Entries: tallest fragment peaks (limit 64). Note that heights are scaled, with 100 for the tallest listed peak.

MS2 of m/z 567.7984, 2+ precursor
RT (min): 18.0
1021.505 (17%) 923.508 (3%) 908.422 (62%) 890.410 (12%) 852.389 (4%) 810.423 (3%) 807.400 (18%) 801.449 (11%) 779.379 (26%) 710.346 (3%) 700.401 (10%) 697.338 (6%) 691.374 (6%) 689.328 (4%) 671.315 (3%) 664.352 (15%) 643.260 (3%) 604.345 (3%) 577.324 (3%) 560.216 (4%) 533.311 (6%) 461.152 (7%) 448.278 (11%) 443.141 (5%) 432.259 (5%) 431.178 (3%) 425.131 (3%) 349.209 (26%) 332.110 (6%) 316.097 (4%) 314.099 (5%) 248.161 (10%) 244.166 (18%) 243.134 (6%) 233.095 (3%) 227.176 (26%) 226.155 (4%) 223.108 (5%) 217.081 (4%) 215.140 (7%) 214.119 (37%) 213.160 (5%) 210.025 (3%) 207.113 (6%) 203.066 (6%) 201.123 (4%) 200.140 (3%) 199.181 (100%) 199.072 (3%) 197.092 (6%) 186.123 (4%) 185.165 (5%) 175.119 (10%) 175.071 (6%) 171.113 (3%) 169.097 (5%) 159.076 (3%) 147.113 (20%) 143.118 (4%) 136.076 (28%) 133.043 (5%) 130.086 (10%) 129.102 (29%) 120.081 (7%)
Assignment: LLEDSEVTTK - near certain, 99%
Modified residues: none | Precursor error: +0.6 ppm | Matched intensity: 61% | Bond coverage: 9 of 9 | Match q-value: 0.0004 | From protein: Arylacetamide deacetylase (AADAC, A0A8V0X9N3) | Position in protein: 202-211 | Measured neutral mass: 1133.582 Da
Explained peaks: y1-H2O (129.102) | y1-NH3 (130.086) | y1 (147.113) | internal DS-CO (175.071) | internal SE-H2O (199.072) | a2 (199.181) | internal VT (201.123) | internal DS (203.066) | internal LE-CO (215.140) | internal SE (217.081) | b2 (227.176) | internal LE (243.134) | y2 (248.161) | internal EDS-H2O (314.099) | internal EDS (332.110) | y3 (349.209) | internal DSEV (431.178) | y4 (448.278) | internal EDSE (461.152) | y5 (577.324) | y6 (664.352) | y7 (779.379) | y8-H2O (890.410) | y8 (908.422) | y9 (1021.505)
Probably co-isolated: KGC[+57.0215]LETYC[+57.0215]SATGVTR (3+), giving y1 (175.119) | b2 (186.123) | y4 (432.259) | y6 (604.345) | b6 (689.328) | y7 (691.374) | b7 (852.389)

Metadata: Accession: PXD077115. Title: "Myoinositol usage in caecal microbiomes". The biological material was derived from Gallus gallus. Sample details: material: enrichment culture cell pellet from caecal digesta; treatment: 13C-labelled myo-inositol, 1 mM; dose: 1 mM; time: 8 hour incubation; medium: anaerobic minimal medium, 39 °C. Digestion was done with trypsin. Fragmentation by HCD; spectra measured on Q Exactive HF.